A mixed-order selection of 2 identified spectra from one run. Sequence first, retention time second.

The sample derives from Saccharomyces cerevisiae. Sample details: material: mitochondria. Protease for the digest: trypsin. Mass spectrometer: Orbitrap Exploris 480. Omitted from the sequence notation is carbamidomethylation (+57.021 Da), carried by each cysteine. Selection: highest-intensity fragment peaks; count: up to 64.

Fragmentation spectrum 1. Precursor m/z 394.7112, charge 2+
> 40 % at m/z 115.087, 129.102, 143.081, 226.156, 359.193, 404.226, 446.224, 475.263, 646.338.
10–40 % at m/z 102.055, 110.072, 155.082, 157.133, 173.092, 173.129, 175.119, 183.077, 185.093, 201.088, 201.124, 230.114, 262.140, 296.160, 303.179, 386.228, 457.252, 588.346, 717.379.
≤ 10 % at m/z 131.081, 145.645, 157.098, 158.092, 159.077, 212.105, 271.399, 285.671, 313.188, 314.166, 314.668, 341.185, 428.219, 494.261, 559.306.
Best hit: AASLSPKD (confidence 0.99)
Labelled peaks: 359.19 [y3]; 115.09 [a2]; 143.08 [b2]; 446.22 [y4]; 646.34 [y6]; 226.16 [int PK]; 173.13 [int SL-28]; 262.14 [y2]; 717.38 [y7]; 185.09 [int SP]; 201.12 [int SL]; 230.11 [b3]; 559.31 [y5]; 313.19 [int SPK]; 157.10 [int SP-28]; 314.67 [y6-18^2]; 428.22 [y4-18]; 341.19 [y3-18]; 212.11 [b3-18]; 131.08 [int AS-28]; 159.08 [int AS]
Elution time: 28.6 minutes

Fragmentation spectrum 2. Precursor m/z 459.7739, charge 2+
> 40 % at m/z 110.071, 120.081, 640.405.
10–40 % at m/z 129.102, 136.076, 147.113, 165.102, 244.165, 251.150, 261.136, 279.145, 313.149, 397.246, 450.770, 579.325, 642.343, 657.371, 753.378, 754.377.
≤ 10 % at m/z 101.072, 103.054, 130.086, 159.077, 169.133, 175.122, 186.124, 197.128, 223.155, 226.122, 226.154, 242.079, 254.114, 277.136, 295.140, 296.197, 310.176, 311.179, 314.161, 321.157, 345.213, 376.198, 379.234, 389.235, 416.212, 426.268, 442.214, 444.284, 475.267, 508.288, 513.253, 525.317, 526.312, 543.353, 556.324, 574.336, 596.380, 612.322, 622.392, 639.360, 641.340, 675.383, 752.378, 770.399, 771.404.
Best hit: [Formyl]-LHPVVTPK (confidence 0.85); alternatively something unlisted (confidence 0.15)
Labelled peaks: 110.07 [imm. H]; 640.41 [y6]; 279.15 [b2]; 244.17 [y2]; 129.10 [y1-18]; 251.15 [a2]; 147.11 [y1]; 657.37 [b6-18]; 450.77 [p-18^2]; 397.25 [int PVVT]; 261.14 [b2-18]; 574.34 [b5]; 345.21 [y3]; 130.09 [y1-17]; 475.27 [b4]; 296.20 [int PVV]; 226.15 [y2-18]; 197.13 [int PV]; 675.38 [b6]; 169.13 [int PV-28]; 376.20 [b3]; 622.39 [y6-18]; 426.27 [y4-18]; 444.28 [y4]; 556.32 [b5-18]; 389.24 [y7^2]; 543.35 [y5]
Elution time: 65.8 minutes